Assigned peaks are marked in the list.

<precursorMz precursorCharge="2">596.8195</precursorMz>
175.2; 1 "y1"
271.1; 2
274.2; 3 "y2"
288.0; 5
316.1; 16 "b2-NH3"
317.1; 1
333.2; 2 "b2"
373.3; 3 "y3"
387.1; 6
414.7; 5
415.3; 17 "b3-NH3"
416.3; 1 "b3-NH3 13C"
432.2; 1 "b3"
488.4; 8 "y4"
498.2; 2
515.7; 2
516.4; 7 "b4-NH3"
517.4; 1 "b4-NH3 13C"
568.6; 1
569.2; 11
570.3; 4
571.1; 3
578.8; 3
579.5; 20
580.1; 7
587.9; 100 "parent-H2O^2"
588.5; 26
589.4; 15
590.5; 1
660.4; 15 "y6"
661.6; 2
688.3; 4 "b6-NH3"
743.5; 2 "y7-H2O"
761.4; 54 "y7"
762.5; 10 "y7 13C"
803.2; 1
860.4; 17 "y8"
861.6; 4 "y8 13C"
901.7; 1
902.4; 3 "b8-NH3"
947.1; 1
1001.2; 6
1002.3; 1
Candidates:
* (+57.02)-QFVTATDVVR: very weak, 30%
Measured neutral mass: 1191.624 Da

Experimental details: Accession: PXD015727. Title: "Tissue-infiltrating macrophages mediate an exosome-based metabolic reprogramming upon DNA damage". Material from Mus musculus was analysed. The sample: run type: fraction series; material: bone marrow-derived macrophage conditioned medium; medium: serum-free medium; time: 24 hours culture; extract: SDS-PAGE gel slices, in-gel trypsin digest. Protease used: trypsin. Acquisition was done on LTQ Orbitrap. The fragment scans are low resolution (about ±0.5 m/z).